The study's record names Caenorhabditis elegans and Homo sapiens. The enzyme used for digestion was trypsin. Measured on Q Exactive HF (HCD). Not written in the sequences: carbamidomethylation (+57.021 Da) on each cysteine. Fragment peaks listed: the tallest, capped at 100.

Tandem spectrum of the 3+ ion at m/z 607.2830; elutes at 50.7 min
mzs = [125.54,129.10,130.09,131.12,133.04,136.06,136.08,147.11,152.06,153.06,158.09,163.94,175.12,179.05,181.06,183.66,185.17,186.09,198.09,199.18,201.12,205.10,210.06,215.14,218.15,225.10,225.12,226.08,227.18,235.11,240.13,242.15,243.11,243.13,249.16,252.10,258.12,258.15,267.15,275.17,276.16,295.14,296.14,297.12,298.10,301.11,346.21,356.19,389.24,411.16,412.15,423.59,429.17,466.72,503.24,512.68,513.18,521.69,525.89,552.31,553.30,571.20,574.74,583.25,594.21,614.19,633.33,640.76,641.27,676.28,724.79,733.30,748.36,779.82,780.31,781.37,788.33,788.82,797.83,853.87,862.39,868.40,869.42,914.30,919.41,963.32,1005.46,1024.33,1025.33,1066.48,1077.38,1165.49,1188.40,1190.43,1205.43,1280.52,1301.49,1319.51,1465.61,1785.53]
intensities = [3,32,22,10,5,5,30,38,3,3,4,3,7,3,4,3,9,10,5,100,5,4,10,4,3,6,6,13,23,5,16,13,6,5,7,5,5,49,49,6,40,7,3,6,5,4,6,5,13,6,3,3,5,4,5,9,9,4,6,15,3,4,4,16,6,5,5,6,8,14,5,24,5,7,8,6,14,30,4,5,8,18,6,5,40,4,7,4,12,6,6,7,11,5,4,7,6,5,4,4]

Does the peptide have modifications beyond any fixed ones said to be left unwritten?
Nope.

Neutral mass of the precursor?
1818.827 Da, the result of (m/z minus 1.00728) times 3.

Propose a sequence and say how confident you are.
ILQNADCHSNDYIEK 0.99

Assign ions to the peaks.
{"y1-H2O+": 129.10, "y1-NH3+": 130.09, "immonium C(cam)": 133.04, "immonium Y": 136.08, "y1+": 147.11, "int NA-CO": 158.09, "int NA": 186.09, "a2+": 199.18, "int IE-CO": 215.14, "int HS": 225.10, "int IE-H2O": 225.12, "b2+": 227.18, "int LQ": 242.15, "int QN": 243.11, "int IE": 243.13, "y2-H2O+": 258.15, "y2+": 276.16, "int CH": 298.10, "int NAD": 301.11, "int LQN": 356.19, "y3+": 389.24, "int QNAD": 429.17, "y8++": 503.24, "y4+": 552.31, "y9-NH3++": 574.74, "y9++": 583.25, "y10++": 640.76, "y10++ isotope": 641.27, "y11++": 676.28, "y12-NH3++": 724.79, "y12++": 733.30, "y6+": 781.37, "y13-H2O++": 788.33, "y13-NH3++": 788.82, "y14++": 853.87, "y7+": 868.40, "y8+": 1005.46, "y9+": 1165.49, "y10+": 1280.52, "y12+": 1465.61}
Probably mixed in: FFGGGDDTAAGAK, charge 2, m/z 607.28; its peaks: y2+ 218.15, y3+ 275.17, b2+ 295.14, y4+ 346.21, y10+ 862.39, y11+ 919.41, y12+ 1066.48